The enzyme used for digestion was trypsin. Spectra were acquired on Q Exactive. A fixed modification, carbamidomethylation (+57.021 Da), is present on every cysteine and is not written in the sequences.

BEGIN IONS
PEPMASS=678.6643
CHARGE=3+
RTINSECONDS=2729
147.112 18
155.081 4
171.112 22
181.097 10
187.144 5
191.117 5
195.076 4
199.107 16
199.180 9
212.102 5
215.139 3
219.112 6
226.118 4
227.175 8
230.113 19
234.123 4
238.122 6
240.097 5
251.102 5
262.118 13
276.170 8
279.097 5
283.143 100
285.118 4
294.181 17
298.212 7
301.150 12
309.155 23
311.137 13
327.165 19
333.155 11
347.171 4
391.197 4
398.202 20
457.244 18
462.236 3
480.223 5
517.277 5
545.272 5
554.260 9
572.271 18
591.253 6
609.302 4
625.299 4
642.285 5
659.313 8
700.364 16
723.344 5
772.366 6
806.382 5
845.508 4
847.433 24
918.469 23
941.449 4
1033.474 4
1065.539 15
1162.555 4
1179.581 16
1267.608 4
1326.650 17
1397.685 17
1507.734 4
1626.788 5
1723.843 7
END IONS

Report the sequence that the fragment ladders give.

Precursor at m/z 678.6643 and 3+, hence neutral mass 2032.971 Da.

We read the y series from the C-terminus, starting from water plus a proton (19.018):
y1 147.112: +128.094 = K
y2 294.181: +147.069 = F
y3 457.244: +163.063 = Y
y4 572.271: +115.027 = D
y5 700.364: +128.093 = K
y6 847.433: +147.069 = F
y7 918.469: +71.036 = A
y8 1065.539: +147.070 = F
y9 1179.581: +114.042 = N
y10 1326.650: +147.069 = F
y11 1397.685: +71.035 = A
y13 1626.788: +229.103 = a gap that may be Q + T (this step gives no order)
y14 1723.843: +97.055 = P
End of the y ladder to MH+: 310.14 = a gap that may be F + Y (this step gives no order)

Result: (310.14 Da)P(229.103 Da)AFNFAFKDYFK, incomplete where a mass is shown.

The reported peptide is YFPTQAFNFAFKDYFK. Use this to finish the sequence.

310.14 = YF (calculated 310.132)
229.103 = TQ (calculated 229.106)
Total: 2032.972 Da calculated, 2032.971 Da from the precursor.

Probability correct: 99%
Interpreted peaks: 283.143 -> a2+; 847.433 -> y6+; 918.469 -> y7+; 309.155 -> int(PTQ-H2O); 171.112 -> int(PT-CO); 398.202 -> int(PTQA); 327.165 -> int(PTQ); 230.113 -> int(TQ); 147.112 -> y1+; 572.271 -> y4+; 457.244 -> y3+; 1397.685 -> y11+; 294.181 -> y2+; 1326.650 -> y10+; 700.364 -> y5+; 1179.581 -> y9+; 199.107 -> int(PT); 1065.539 -> y8+; 311.137 -> b2+; 262.118 -> int(FN); 301.150 -> int(TQA); 333.155 -> int(AFN); 181.097 -> int(PT-H2O); 554.260 -> y4-H2O+; 276.170 -> y2-H2O+; 659.313 -> int(PTQAFN); 1723.843 -> y14+; 219.112 -> int(AF); 545.272 -> int(PTQAF); 191.117 -> int(AF-CO); 480.223 -> int(AFNF); 279.097 -> int(DY); 251.102 -> int(DY-CO); 723.344 -> b12-NH3++; 212.102 -> int(TQ-H2O); 1626.788 -> y13+; 391.197 -> int(FKD); 347.171 -> int(QAF); 1507.734 -> y12-H2O+; 1162.555 -> y9-NH3+; 234.123 -> int(FN-CO); 462.236 -> int(AFKD)